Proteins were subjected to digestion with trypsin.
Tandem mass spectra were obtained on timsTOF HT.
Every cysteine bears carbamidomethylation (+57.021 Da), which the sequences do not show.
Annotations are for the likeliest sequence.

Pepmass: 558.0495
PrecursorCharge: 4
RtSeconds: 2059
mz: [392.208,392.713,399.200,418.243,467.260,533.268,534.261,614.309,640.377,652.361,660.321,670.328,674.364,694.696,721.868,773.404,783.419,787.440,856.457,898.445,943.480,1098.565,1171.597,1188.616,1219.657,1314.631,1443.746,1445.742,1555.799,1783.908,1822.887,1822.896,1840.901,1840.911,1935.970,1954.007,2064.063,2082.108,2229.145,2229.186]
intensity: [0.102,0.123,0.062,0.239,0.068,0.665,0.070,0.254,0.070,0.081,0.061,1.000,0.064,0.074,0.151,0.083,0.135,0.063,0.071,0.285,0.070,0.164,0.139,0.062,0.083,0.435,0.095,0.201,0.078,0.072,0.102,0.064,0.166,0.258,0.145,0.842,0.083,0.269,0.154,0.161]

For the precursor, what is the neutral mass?
Applying (m/z − 1.00728) × 4 yields 2228.169 Da.

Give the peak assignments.
y6 670.328
y18 1954.007
y5 533.268
y12 1314.631
y8 898.445
y19 2082.108
y17 1840.911
y11(2+) 614.309
y4 418.243
y10 1098.565
y13(2+) 721.868
y18-H2O 1935.970
y7 783.419
y7(2+) 392.208
y19-H2O 2064.063
y14 1555.799
y19(3+) 694.696
y16 1783.908
b6 674.364
y17-H2O 1822.896
b7 787.440
int. LGNN 399.200

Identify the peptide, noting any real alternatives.
#1 FKLGNNLKSESIDIHDVSGR	confident, 99%

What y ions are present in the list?
y4, y5, y6, y7, y8, y10, y11, y12, y13, y14, y16, y17, y18 and y19.

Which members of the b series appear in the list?
b6 and b7.

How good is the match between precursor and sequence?
By calculation the m/z is 558.0460, which means an error of +6.2 ppm.

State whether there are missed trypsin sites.
missed=2; after K2 and K8.